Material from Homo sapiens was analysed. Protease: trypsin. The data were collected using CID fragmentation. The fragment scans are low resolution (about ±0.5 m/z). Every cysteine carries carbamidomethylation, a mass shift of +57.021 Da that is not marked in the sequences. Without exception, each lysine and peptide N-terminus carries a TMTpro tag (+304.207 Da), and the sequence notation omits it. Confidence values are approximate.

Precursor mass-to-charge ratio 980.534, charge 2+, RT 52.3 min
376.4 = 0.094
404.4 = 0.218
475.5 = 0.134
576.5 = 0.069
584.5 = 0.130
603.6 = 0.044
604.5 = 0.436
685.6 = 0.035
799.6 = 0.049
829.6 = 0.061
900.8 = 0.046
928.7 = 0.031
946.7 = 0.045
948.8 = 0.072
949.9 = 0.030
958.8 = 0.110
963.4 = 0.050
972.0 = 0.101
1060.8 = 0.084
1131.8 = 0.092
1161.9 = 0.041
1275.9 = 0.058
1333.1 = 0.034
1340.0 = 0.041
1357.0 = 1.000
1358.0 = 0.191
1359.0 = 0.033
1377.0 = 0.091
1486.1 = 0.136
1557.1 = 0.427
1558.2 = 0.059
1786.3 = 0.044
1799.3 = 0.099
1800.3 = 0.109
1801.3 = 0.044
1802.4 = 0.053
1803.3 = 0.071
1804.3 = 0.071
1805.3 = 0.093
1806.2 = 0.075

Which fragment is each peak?
584.5 y5, 685.6 y6, 799.6 y7, 946.7 y8, 1060.8 y9, 1131.8 y10, 1357.0 y12, 1486.1 y13, 1557.1 y14, 404.4 b1, 475.5 b2, 604.5 b3, 829.6 b5, 900.8 b6, 1161.9 b8, 1275.9 b9, 1377.0 b10, 1786.3 b14, 928.7 y8-H2O, 1340.0 y12-NH3, 376.4 a1, 576.5 a3, 972.0 precursor-H2O^2, 1358.0 y12 13C, 1558.2 y14 13C

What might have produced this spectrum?
VAEPQANFNTPQALR
Reliability: 0.99
Alternative assignments: -